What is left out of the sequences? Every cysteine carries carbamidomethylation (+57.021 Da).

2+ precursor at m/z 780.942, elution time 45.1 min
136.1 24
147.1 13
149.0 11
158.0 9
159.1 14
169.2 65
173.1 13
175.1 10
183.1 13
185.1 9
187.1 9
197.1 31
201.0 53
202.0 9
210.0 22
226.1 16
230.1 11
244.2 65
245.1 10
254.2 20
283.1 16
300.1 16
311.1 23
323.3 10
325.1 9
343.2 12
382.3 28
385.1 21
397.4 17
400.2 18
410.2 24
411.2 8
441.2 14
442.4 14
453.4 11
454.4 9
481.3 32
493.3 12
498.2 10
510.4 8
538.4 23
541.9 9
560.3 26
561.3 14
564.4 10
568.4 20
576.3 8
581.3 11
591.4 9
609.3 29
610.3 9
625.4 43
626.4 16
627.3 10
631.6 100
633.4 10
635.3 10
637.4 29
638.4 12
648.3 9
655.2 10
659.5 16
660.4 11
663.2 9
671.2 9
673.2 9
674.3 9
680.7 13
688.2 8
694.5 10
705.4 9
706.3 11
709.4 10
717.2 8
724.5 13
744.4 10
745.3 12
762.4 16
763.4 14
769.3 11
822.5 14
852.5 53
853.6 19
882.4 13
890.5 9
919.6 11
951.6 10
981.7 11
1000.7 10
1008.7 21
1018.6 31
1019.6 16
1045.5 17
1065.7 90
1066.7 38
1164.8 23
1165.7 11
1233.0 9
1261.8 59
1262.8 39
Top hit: EAVPVGGVAGVGPQVPK
ID confidence: secure, 99%
Also possible: none close
Intensity explained: 41% | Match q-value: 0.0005 | From protein: Pentacotripeptide-repeat region of PRORP domain-containing protein (Tb11.02.5120, Q384U4) | Location: 135-151 | Protein's organism: Trypanosoma brucei | Observed mass: 1559.869 Da
Fragment ions:
* 631.6 = y14^2
* 1065.7 = y12
* 244.2 = y2
* 1261.8 = y14
* 201.0 = b2
* 852.5 = y9
* 625.4 = y6
* 1262.8 = y14 M+1
* 1066.7 = y12 M+1
* 1164.8 = y13
* 1008.7 = y11
* 568.4 = y5
* 853.6 = y9 M+1
* 397.4 = b4
* 626.4 = y6 M+1
* 300.1 = b3
* 147.1 = y1
* 173.1 = a2
* 183.1 = b2-H2O
* 724.5 = y7
* 343.2 = y3
* 1165.7 = y13 M+1
* 951.6 = y10
* 709.4 = b8

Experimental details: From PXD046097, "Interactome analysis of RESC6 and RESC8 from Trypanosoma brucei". The biological source of the sample is Trypanosoma brucei. Conditions of this sample: strain: procyclic form 29-13; material: mitochondrial extract; extract: streptavidin pulldown of biotinylated proteins; genotype: RESC6-TurboID, RESC14 RNAi. The peptides come from proteins digested with trypsin. For these measurements the instrument was Orbitrap Fusion Lumos and fragmentation was done by HCD. Expect fragment mass errors of up to 0.5 m/z.